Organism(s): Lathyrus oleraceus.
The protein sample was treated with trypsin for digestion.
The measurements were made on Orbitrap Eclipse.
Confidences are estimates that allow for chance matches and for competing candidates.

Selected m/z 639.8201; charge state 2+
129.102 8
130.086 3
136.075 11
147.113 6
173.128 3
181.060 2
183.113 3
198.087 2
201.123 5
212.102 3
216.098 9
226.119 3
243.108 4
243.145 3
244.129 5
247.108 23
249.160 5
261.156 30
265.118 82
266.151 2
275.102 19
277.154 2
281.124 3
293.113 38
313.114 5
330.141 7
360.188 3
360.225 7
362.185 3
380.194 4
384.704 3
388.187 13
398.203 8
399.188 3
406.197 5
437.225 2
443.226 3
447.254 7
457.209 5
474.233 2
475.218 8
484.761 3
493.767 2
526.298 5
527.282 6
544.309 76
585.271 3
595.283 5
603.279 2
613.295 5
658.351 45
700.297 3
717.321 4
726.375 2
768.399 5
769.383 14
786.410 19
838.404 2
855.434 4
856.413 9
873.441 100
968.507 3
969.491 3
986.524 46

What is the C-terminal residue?
K (lysine).

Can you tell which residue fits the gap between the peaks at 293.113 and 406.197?
The step is 113.084; leucine or isoleucine (L/I) has residue mass 113.084 and matches it.

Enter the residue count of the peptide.
11 amino acid residues.

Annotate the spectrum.
147.113	y1
261.156	y2
360.225	y3
447.254	y4
544.309	y5
658.351	y6
786.410	y7
873.441	y8
437.225	y8 2+
986.524	y9
493.767	y9 2+
293.113	b2
406.197	b3
129.102	y1-H2O
130.086	y1-NH3
243.145	y2-H2O
244.129	y2-NH3
526.298	y5-H2O
527.282	y5-NH3
768.399	y7-H2O
769.383	y7-NH3
384.704	y7-H2O 2+
855.434	y8-H2O
856.413	y8-NH3
968.507	y9-H2O
969.491	y9-NH3
484.761	y9-H2O 2+
275.102	b2-H2O
388.187	b3-H2O
475.218	b4-H2O
603.279	b5-H2O
717.321	b6-H2O
265.118	a2
173.128	int LS-CO
183.113	int LS-H2O
198.087	int SQ-H2O
201.123	int LS
212.102	int NP
216.098	int SQ
243.108	int QN
249.160	int YL-CO
277.154	int YL
330.141	int SQN
398.203	int NPSV
443.226	int LSQN
136.075	Y immonium

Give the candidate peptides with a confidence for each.
EYLSQNPSVNK
Match confidence: high

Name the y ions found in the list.
y1, y2, y3, y4, y5, y6, y7, y8 and y9.

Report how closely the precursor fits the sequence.
The calculated m/z equals 639.8199; accordingly, the error equals +0.4 ppm.